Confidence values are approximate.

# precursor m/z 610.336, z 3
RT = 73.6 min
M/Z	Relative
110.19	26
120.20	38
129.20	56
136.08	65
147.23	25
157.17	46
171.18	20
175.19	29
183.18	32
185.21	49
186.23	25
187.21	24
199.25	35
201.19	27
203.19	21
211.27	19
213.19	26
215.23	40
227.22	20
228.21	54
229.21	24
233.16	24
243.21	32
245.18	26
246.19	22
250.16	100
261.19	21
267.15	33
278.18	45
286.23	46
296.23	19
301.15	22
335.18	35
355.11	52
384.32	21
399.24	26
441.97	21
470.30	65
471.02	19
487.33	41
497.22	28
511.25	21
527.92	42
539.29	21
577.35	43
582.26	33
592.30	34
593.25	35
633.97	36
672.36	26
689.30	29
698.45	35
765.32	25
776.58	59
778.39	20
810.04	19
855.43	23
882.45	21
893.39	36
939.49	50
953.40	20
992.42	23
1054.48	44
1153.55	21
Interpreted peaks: 175.19 = y1, 246.19 = y2, 487.33 = y5, 882.45 = y8, 441.97 = y8++, 939.49 = y9, 470.30 = y9++, 1054.48 = y10, 527.92 = y10++, 1153.55 = y11, 577.35 = y11++, 633.97 = y12++, 698.45 = y13++, 776.58 = y15++, 278.18 = b2, 335.18 = b3, 157.17 = y1-H2O, 228.21 = y2-H2O, 261.19 = b2-NH3, 250.16 = a2, 136.08 = Y immonium
ID: NYGVEIVDGPLK(cam)GLAAR
Est. probability: 0.75

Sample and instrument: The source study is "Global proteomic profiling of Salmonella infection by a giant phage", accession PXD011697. Sample species: Salmonella phage SPN3US. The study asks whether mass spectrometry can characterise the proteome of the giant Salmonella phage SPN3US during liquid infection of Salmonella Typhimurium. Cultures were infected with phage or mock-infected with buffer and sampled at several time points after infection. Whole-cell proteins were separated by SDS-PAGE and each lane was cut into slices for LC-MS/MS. Cells pelleted, boiled in SDS buffer, separated on 12% SDS-PAGE, each lane cut into six slices, reduced (TCEP), alkylated (iodoacetamide), trypsin digested in gel; HPLC-ESI-MS/MS on Orbitrap Fusion Lumos. The sample: material: cells; medium: M9CA medium with glucose. Digest: trypsin. Which instrument? Orbitrap Fusion Lumos. Low-resolution MS/MS; allow 0.5 m/z on fragment masses.